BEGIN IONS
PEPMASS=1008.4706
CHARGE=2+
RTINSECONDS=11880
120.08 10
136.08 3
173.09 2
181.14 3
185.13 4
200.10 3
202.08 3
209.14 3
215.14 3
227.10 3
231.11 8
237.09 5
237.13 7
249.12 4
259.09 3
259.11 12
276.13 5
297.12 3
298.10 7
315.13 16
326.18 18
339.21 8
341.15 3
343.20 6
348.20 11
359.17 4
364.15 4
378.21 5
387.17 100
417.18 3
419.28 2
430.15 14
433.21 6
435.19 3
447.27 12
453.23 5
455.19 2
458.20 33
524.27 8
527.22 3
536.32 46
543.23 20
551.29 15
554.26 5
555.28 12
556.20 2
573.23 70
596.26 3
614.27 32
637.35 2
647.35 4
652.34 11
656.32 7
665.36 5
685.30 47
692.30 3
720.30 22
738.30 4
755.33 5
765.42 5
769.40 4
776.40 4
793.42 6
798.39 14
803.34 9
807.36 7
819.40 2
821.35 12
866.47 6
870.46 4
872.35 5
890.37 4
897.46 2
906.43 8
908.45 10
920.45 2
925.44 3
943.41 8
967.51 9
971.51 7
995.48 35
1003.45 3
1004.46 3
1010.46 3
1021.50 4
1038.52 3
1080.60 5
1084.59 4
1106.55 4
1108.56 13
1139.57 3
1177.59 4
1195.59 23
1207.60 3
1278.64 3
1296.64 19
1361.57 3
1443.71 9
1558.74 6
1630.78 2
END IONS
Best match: [Gln->pyro-Glu]-QFQADFTSLSDQEPLHVA
Probability correct: 99%
Mods: cyclisation to pyroglutamate on the N-terminus | Precursor mass error: -0.3 ppm | Matched intensity: 59% | Backbone bonds with an ion: 13 of 17 | Source protein: Plasminogen activator inhibitor 1 (SERPINE1, P05121) | Stretches of unproven order: Q1-F2, P14-L15, H16-A18
Fragment annotation:
y3 326.18
y5 536.32
y6 665.36
y7 793.42
y8 908.45
y9 995.48
y10 1108.56
y11 1195.59
y12 1296.64
y13 1443.71
y14 1558.74
b2 259.11
b3 387.17
b4 458.20
b5 573.23
b6 720.30
b7 821.35
y6-H2O 647.35
y7-NH3 776.40
y11-H2O 1177.59
y12-H2O 1278.64
b5-NH3 556.20
b7-H2O 803.34
b8-H2O 890.37
b9-H2O 1003.45
a2 231.11
a3 359.17
int(QA) 200.10
int(HV-CO) 209.14
int(EP) 227.10
int(HV) 237.13
int(FT) 249.12
int(FQ) 276.13
int(QAD) 315.13
int(PLH) 348.20
int(DFT) 364.15
int(ADFT) 435.19
int(PLHV) 447.27
F immonium 120.08
b9-H2O M+1 1004.46

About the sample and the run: Biological source: Homo sapiens. Sample details: strain: RPE-1; material: cells; time: 2 h chase. Tandem mass spectra were obtained by HCD.